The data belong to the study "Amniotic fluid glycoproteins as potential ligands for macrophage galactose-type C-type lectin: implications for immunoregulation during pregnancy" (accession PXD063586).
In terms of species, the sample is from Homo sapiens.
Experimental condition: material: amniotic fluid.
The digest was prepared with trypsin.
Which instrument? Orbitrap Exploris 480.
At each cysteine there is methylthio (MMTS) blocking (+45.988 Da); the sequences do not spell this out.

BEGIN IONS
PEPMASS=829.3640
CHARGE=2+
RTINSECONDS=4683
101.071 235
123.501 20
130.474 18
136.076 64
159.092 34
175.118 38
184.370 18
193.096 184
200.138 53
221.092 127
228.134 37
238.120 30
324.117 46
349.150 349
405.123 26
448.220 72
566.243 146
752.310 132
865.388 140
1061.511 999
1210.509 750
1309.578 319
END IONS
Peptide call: GYQVCPVLADIECR - 99%
Molecular formula: C69H112N18O21S4
Calculated monoisotopic mass: 1656.7132 Da
Precursor error: +0.1 ppm
Explained intensity: 96%
Backbone bonds with an ion: 9 of 13
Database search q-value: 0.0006
From protein: Mucin-5B (MUC5B, Q9HC84)
Protein's organism: Homo sapiens
Neutral mass: 1656.713 Da
Residues the ladder does not order: G1-Y2, P6-V7, A9-D10, I11-E12
Fragment matches: immonium Q = 101.071 | immonium Y = 136.076 | y1 = 175.118 | a2 = 193.096 | int QV-CO = 200.138 | b2 = 221.092 | int QV = 228.134 | y2 = 324.117 | b3 = 349.150 | b4 = 448.220 | y4 = 566.243 | y6 = 752.310 | y7 = 865.388 | y9 = 1061.511 | y10 = 1210.509 | y11 = 1309.578